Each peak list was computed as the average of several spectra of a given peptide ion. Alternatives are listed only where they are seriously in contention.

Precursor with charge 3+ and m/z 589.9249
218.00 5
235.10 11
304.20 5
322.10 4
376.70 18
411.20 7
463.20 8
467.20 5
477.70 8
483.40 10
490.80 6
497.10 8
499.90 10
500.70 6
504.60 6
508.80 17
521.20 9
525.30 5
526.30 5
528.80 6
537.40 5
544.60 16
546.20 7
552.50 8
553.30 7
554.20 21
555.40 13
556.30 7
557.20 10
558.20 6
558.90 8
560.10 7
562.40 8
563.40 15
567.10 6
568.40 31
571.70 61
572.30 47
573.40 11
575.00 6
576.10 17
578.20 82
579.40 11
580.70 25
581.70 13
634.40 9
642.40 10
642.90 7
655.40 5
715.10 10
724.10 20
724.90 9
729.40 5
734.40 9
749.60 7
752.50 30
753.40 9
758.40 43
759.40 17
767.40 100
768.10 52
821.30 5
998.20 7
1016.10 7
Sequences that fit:
  SM(+15.99)SYDQSNSPTAGAHAK (confidence 99%)
PTMs: oxidation on M2
Calculated mass: 1766.7530 Da
Explained intensity: 36%
Cleavages seen: 8 of 16
From protein: Transcription initiation factor TFIID subunit 11 (taf11, Q9US54)
Order not shown by the fragments: S1-M2, D5-Q6, S7-S9, G13-K17
Ions assigned:
235.10 b2
304.20 b3-18
322.10 b3
376.70 y8^2+
467.20 b4-18
483.40 y5
499.90 b9-18^2+
508.80 b9^2+
521.20 y11^2+
554.20 y6
557.20 b10^2+
634.40 b12-18^2+
642.40 y13^2+
655.40 y7
724.10 y14^2+
752.50 y8
753.40 y8 iso1
758.40 y15-18^2+
767.40 y15^2+

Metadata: Taxonomy: Schizosaccharomyces pombe. Which fragmentation method? CID. The fragment scans are low resolution (about ±0.5 m/z).